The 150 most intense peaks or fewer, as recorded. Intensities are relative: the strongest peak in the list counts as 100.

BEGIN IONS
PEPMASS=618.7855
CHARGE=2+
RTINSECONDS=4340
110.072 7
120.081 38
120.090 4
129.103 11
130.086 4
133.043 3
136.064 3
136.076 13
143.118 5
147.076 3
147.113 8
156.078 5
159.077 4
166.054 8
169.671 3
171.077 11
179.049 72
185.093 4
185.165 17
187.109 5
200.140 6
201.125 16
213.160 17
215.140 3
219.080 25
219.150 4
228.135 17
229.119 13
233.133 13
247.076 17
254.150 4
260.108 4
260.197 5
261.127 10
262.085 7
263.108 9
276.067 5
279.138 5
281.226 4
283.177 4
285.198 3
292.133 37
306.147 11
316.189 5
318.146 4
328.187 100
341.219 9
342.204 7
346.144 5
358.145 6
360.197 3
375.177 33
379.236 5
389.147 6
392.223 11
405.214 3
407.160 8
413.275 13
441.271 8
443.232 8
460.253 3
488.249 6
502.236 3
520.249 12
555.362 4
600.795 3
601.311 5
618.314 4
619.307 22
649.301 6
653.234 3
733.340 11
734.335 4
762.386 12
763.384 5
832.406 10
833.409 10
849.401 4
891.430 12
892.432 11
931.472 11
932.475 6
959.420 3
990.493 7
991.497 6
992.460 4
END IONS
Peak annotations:
147.113 → y1 +K
520.249 → y4 +NQM
649.301 → y5 +E
762.386 → y6 +L
891.430 → y7 +E
990.493 → y8 +V
247.076 → b2 +DM
346.144 → b3 +V
959.420 → b8
129.103 → y1-H2O
130.086 → y1-NH3
261.127 → y2-NH3
219.080 → a2
318.146 → a3
763.384 → y6 iso1
892.432 → y7 iso1
991.497 → y8 iso1
Leading candidate: DMVELENQMK (very strong)
PTMs: none
Formula: C50H85N13O19S2
Mass error: +3.1 ppm
Bond coverage: 7 of 9
Species: Danio rerio
Observed mass: 1235.556 Da
Order not shown by the fragments: D1-M2, N7-Q8

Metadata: The sample material stems from Danio rerio. Tissue lysis in NP-40 buffer, reduction/alkylation, protein aggregation capture on magnetic beads, trypsin/LysC digestion, C18 desalting; nanoLC 50 cm C18, 195 min gradient, Orbitrap Exploris 480 DDA Top15 HCD. Experimental condition: material: gut; genotype: wild type. Enzyme: trypsin. Spectra were recorded on Orbitrap Exploris 480 using HCD fragmentation.